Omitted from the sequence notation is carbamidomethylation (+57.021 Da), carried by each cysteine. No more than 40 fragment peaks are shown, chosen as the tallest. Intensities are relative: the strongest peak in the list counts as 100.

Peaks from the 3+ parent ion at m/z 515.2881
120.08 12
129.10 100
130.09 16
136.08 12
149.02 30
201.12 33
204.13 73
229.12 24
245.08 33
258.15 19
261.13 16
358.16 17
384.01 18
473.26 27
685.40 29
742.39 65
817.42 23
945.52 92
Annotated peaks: 129.10 = y1-H2O, 130.09 = y1-NH3, 136.08 = immonium Y, 201.12 = internal DI-CO, 204.13 = y2, 229.12 = internal DI, 245.08 = internal ED, 258.15 = b2, 358.16 = internal EDI, 473.26 = y8^2, 685.40 = y6, 742.39 = internal PYLRPD, 945.52 = y8
Match: KEDILPYLRPDGK
P(correct): 90%
Precursor error: +1.2 ppm
Bond coverage: 4 of 12
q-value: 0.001
Protein's organism: Bacillus subtilis
Measured neutral mass: 1542.842 Da

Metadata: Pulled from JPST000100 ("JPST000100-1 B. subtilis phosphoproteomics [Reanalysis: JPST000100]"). Sample origin: Bacillus subtilis. Sample conditions: extract: phosphopeptide enrichment. Peptides were produced with trypsin as the protease. Data acquired on TripleTOF 5600.